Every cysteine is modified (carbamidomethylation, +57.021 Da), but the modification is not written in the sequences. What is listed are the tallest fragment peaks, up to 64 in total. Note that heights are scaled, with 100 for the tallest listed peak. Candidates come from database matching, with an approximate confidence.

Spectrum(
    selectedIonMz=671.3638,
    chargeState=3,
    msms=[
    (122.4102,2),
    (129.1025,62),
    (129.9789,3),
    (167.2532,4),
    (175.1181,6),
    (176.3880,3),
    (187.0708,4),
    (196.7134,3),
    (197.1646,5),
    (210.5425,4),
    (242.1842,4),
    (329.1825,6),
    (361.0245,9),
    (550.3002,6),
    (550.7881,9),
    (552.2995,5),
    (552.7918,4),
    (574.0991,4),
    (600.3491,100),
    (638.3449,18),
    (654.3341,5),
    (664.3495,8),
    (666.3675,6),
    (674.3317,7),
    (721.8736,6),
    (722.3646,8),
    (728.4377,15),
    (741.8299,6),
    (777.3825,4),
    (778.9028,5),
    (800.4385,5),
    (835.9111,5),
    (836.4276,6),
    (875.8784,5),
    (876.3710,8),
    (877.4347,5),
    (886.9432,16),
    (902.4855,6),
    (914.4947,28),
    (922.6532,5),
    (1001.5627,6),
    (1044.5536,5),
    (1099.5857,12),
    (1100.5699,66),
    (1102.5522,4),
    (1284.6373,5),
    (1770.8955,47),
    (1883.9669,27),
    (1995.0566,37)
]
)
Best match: KLTNLDNLGEGEKPQLSR
Confidence: very strong, 99%
Could also be: -
Modifications: none | Chemical formula: C85H146N26O30 | Precursor error: -0.1 ppm | Matched intensity: 53% | Precursor neutral mass: 2011.070 Da | Stretches of unproven order: T3-L5, N7-L8, G9-E10, G11-E12, P14-S17
Labelled peaks: 175.1181 = y1 +R, 600.3491 = y5, 728.4377 = y6 +K, 914.4947 = y8 +GE, 1100.5699 = y10 +GE, 550.7881 = y10^2, 664.3495 = y12^2 +NL, 721.8736 = y13^2 +D, 1770.8955 = y16 +TNL, 1883.9669 = y17 +L, 242.1842 = b2 +KL, 1284.6373 = b12, 877.4347 = y16-NH3^2, 187.0708 = internal GE, 329.1825 = internal LTN

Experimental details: The study covers Spodoptera frugiperda and Trichoplusia ni. The sample: strain: High Five; material: cells; extract: tryptic peptides, high pH reversed-phase prefractionated; method: MaxQuant Andromeda peak list, HCD FTMS. Proteolysis: trypsin. Peaks come from MaxQuant's processed lists, in which most multiply charged fragments are given as 1+.